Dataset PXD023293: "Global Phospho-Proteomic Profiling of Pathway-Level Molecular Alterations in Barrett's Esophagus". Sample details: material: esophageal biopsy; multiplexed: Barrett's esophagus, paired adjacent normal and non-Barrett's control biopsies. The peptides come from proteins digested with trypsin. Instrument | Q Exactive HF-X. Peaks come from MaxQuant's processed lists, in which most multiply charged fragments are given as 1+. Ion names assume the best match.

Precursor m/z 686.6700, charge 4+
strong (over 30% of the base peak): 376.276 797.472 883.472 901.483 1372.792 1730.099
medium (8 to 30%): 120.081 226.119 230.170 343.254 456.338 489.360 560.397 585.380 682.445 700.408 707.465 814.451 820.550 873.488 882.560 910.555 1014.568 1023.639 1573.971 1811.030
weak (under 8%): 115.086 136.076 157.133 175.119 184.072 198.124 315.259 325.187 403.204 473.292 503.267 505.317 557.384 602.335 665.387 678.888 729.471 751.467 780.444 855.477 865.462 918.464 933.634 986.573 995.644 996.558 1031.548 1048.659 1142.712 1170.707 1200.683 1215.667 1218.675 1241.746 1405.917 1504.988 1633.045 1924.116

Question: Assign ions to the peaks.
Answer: 376.276 y(1) +K(tmt) | 489.360 y(2) +I | 560.397 y(3) +A | 707.465 y(4) +F | 820.550 y(5) +I | 933.634 y(6) +I | 1048.659 y(7) +D | 1405.917 y(8) +K(tmt) | 1504.988 y(9) +V | 1633.045 y(10) +Q | 1730.099 y(11) +P | 343.254 b(1) +(tmt)-I | 456.338 b(2) +L | 585.380 b(3) +E | 700.408 b(4) +D | 814.451 b(5) +N | 901.483 b(6) +S | 1014.568 b(7) +I | 1811.030 b(12) | 1924.116 b(13) +I | 883.472 b(6)-H2O | 996.558 b(7)-H2O | 315.259 a(1) | 557.384 a(3) | 873.488 a(6) | 986.573 a(7) | 198.124 int(PQ-CO) | 226.119 int(PQ) | 325.187 int(PQV) | 473.292 int(K(tmt)D) | 682.445 int(PQVK(tmt)) | 797.472 int(PQVK(tmt)D) | 910.555 int(PQVK(tmt)DI) | 120.081 Imm-F | 230.170 intact tag

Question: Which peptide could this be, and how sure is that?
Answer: (tmt)-ILEDNSIPQVK(tmt)DIIFAIK(tmt)
Confidence: confident, 99%